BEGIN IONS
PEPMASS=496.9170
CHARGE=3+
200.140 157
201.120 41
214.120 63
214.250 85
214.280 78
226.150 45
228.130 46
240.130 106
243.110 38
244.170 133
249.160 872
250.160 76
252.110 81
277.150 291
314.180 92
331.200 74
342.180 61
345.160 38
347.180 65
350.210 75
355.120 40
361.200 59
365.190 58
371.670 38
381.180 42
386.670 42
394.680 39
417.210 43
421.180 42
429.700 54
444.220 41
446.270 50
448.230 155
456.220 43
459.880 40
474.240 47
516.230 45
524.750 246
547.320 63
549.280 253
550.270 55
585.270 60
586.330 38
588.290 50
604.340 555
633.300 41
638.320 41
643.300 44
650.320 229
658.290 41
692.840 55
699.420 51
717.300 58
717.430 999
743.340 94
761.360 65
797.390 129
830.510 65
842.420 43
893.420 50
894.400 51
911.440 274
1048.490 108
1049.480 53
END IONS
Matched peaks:
- y2, 361.20
- y3, 448.23
- y4, 549.28
- y5, 650.32
- y6, 797.39
- y7, 911.44
- y7++, 456.22
- y8, 1048.49
- y8++, 524.75
- y10++, 638.32
- b2, 214.12
- y5-NH3, 633.30
- y7-H2O, 893.42
- y7-NH3, 894.40
- y8-NH3++, 516.23
- int. NIH, 365.19
ID: NVNIHNFTTSWR (confidence 0.99)
Monoisotopic mass: 1487.7270 Da; Precursor error: +1.5 ppm; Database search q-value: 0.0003; Source protein: Spectrin beta chain (Sptbn1, A6JQC5); Location: 192-203; Residues the ladder does not order: N1-V2, N3-I4, W11-R12

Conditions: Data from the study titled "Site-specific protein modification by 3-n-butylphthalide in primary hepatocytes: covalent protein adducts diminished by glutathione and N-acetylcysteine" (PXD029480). Species: Rattus norvegicus. Enzyme used for proteolysis: trypsin. Spectra from Q Exactive HF-X.